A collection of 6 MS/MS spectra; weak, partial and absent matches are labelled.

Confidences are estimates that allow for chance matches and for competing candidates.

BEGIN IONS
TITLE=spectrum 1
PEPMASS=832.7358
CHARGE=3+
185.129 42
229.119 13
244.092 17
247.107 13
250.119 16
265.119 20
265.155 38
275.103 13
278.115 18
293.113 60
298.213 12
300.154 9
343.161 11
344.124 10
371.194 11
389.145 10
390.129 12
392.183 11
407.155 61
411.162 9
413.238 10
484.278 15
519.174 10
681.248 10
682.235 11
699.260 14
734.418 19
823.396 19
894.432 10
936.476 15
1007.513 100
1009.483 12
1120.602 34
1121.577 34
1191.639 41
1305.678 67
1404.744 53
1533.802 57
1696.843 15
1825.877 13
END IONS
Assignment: AILDAIHSGELANVEYENYEVF [99%]
Precursor error: -0.0 ppm; Intensity explained: 82%; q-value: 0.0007
Assigned peaks:
265.155 → y2
185.129 → b2
298.213 → b3
413.238 → b4
484.278 → b5
734.418 → b7
1007.513 → b10
1120.602 → b11
1191.639 → b12
1305.678 → b13
1404.744 → b14
1533.802 → b15
1696.843 → b16
1825.877 → b17
229.119 → int LD
244.092 → int EN
250.119 → int NY-CO
265.119 → int EY-CO
275.103 → int EY-H2O
278.115 → int NY
293.113 → int EY
300.154 → int LDA
343.161 → int NVE
371.194 → int GELA
389.145 → int YEN-H2O
392.183 → int VEY
407.155 → int YEN
411.162 → int HSGE

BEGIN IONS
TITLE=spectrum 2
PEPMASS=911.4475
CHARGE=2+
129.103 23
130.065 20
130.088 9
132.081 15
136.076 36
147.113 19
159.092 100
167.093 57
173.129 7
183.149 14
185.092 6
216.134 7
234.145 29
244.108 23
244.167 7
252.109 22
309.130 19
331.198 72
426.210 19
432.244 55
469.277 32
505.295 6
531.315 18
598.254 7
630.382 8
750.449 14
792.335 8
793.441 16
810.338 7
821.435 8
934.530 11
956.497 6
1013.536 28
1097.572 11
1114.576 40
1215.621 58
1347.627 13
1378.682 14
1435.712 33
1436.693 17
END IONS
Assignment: LSWGYTTGYYVVTPSK [90%]
Precursor error: -9.9 ppm; Intensity explained: 68%; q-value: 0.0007
Assigned peaks:
147.113 → y1
234.145 → y2
331.198 → y3
432.244 → y4
531.315 → y5
630.382 → y6
793.441 → y7
956.497 → y8
1013.536 → y9
1114.576 → y10
1215.621 → y11
1378.682 → y12
1435.712 → y13
129.103 → y1-H2O
130.088 → y1-NH3
216.134 → y2-H2O
426.210 → b4-H2O
173.129 → a2
185.092 → int PS
244.108 → int WG
136.076 → immonium Y
159.092 → immonium W

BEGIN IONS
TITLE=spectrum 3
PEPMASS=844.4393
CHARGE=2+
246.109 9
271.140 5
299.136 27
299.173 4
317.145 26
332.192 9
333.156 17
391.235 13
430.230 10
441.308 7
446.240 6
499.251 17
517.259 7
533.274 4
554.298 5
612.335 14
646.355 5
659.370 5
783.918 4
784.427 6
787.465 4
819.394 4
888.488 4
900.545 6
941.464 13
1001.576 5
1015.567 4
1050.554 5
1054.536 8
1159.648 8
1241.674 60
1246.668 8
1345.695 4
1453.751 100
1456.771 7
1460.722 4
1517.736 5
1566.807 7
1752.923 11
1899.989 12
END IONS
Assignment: [Carbamidomethyl]-LGDGEGTLDVSWLLR [35%]
Assigned peaks:
888.488 → y7
1001.576 → y8
1159.648 → y10
1345.695 → y12
1460.722 → y13
1517.736 → y14

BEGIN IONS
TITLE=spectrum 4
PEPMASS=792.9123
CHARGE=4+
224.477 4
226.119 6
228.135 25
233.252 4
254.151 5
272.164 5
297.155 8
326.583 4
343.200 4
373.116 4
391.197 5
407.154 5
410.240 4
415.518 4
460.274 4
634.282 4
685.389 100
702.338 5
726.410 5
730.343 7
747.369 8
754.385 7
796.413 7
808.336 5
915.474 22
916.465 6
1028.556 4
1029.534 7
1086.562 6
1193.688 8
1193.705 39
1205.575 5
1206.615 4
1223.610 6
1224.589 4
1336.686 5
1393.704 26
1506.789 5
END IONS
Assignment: LNYENIPSVVFSHPEVGSIGLTEPQAIEK isolated at M+1 [90%]
Intensity explained: 56%; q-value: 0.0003
Assigned peaks:
460.274 → y4
685.389 → y6
343.200 → y6 2+
915.474 → y8
1028.556 → y9
228.135 → b2
391.197 → b3
634.282 → b5
747.369 → b6
796.413 → y7-H2O
730.343 → b6-NH3
226.119 → int PQ
297.155 → int PQA
407.154 → int NYE
410.240 → int PQAI

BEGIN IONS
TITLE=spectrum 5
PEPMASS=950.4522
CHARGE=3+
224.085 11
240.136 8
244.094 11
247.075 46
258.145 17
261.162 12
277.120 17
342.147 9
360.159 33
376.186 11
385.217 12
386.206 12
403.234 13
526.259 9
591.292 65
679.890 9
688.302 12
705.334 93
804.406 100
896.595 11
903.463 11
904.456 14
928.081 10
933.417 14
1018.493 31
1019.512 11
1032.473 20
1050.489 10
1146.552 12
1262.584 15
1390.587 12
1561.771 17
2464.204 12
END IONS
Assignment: MDLFSGAAGTVLFFEDQDVVNGMQQK isolated at M+2 [90%]
Intensity explained: 80%; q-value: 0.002
Assigned peaks:
403.234 → y3
591.292 → y5
705.334 → y6
804.406 → y7
903.463 → y8
1018.493 → y9
1146.552 → y10
247.075 → b2
360.159 → b3
1050.489 → b11
258.145 → y2-NH3
385.217 → y3-H2O
386.206 → y3-NH3
688.302 → y6-NH3
342.147 → b3-H2O
933.417 → b10-H2O
1032.473 → b11-H2O
244.094 → int DQ
261.162 → int LF
277.120 → int FE
376.186 → int DLF

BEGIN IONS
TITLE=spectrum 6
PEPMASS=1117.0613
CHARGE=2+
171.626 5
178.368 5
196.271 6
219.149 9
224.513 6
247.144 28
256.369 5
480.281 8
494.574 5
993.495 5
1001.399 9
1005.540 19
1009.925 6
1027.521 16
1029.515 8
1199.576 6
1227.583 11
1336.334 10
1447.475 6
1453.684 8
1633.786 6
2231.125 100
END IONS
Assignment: AAEEAEGLDDLITKDDAKLSK isolated at M+1 [55%]
Assigned peaks:
1005.540 → y9
1001.399 → b10
1227.583 → b12
1199.576 → a12

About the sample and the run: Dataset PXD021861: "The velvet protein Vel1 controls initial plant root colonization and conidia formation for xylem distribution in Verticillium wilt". The sample under study is from Verticillium dahliae JR2. Protease for the digest: trypsin. Note that the instrument was Q Exactive HF. Fragment peaks have been charge-reduced to 1+ wherever their charge could be determined.